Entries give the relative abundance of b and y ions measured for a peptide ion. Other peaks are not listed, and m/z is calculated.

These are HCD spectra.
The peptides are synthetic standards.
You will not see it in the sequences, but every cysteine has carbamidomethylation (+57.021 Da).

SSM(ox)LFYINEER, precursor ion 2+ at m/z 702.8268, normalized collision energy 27
(175.119, 4) y1
(304.162, 7) y2
(322.107, 36) b3
(433.204, 4) y3
(435.191, 24) b4
(547.247, 31) y4
(582.259, 13) b5
(615.795, 12) y9(2+)
(659.311, 2) y10(2+)
(660.331, 41) y5
(745.323, 6) b6
(823.394, 100) y6
(858.407, 3) b7
(970.463, 98) y7
(1083.547, 43) y8
(1230.582, 2) y9

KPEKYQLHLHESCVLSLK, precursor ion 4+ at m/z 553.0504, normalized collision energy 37
(147.113, 100) y1
(226.155, 19) b2
(260.197, 44) y2
(347.229, 52) y3
(355.198, 17) b3
(425.572, 8) b10(3+)
(460.313, 50) y4
(468.586, 6) b11(3+)
(497.597, 10) b12(3+)
(512.782, 8) b8(2+)
(536.776, 15) y9(2+)
(559.381, 19) y5
(569.324, 12) b9(2+)
(593.318, 8) y10(2+)
(637.854, 12) b10(2+)
(661.848, 6) y11(2+)
(694.366, 23) y17(3+)
(718.390, 12) y12(2+)
(719.412, 23) y6
(745.891, 8) b12(2+)
(774.414, 12) b6
(806.444, 35) y7
(825.906, 19) b13(2+)
(863.951, 21) y14(2+)
(875.441, 19) b14(2+)
(927.998, 12) y15(2+)
(935.487, 27) y8
(992.520, 12) y16(2+)
(1072.546, 21) y9
(1185.630, 10) y10

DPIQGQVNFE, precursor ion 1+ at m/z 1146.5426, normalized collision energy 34
(213.087, 57) b2
(295.129, 24) y2
(326.171, 68) b3
(454.230, 100) b4
(511.251, 51) b5
(639.310, 96) b6
(738.378, 52) b7
(852.421, 18) b8
(999.489, 18) b9
(1031.516, 61) y9

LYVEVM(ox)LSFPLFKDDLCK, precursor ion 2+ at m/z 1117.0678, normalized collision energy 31
(147.113, 7) y1
(277.155, 66) b2
(307.143, 31) y2
(376.223, 30) b3
(420.228, 13) y3
(505.266, 49) b4
(535.254, 16) y4
(604.334, 18) b5
(650.281, 21) y5
(751.370, 18) b6
(778.376, 27) y6
(815.404, 4) y13(2+)
(864.454, 10) b7
(864.939, 4) y14(2+)
(925.445, 21) y7
(929.460, 9) y15(2+)
(951.486, 4) b8
(978.994, 10) y16(2+)
(1135.582, 100) y9
(1282.650, 30) y10
(1369.682, 40) y11
(1482.766, 15) y12
(1629.802, 3) y13

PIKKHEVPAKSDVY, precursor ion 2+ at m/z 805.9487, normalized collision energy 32
(211.144, 17) b2
(281.150, 8) y2
(339.239, 13) b3
(467.334, 17) b4
(500.801, 5) b9(2+)
(564.848, 19) b10(2+)
(572.785, 8) y10(2+)
(608.364, 12) b11(2+)
(611.304, 12) y5
(636.833, 5) y11(2+)
(665.878, 80) b12(2+)
(700.880, 21) y12(2+)
(715.412, 100) b13(2+)
(733.436, 19) b6
(757.422, 7) y13(2+)
(779.393, 62) y7
(832.504, 85) b7
(878.462, 11) y8
(1000.594, 12) b9
(1007.504, 8) y9
(1128.689, 6) b10
(1144.563, 32) y10
(1272.658, 14) y11

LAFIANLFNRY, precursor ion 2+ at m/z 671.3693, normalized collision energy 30
(185.128, 33) b2
(332.197, 60) b3
(338.182, 5) y2
(445.281, 5) b4
(452.225, 12) y3
(516.318, 2) b5
(599.294, 40) y4
(630.361, 3) b6
(712.378, 15) y5
(826.421, 49) y6
(897.458, 100) y7
(1010.542, 38) y8
(1157.610, 20) y9
(1228.647, 6) y10

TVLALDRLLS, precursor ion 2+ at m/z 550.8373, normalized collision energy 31
(106.050, 5) y1
(201.123, 80) b2
(219.134, 6) y2
(314.207, 23) b3
(358.719, 2) y6(2+)
(385.245, 11) b4
(441.774, 3) b8(2+)
(450.779, 7) y8(2+)
(488.319, 5) y4
(498.316, 2) b9(2+)
(603.346, 19) y5
(716.430, 43) y6
(769.457, 9) b7
(787.467, 62) y7
(882.541, 20) b8
(900.551, 100) y8
(995.625, 3) b9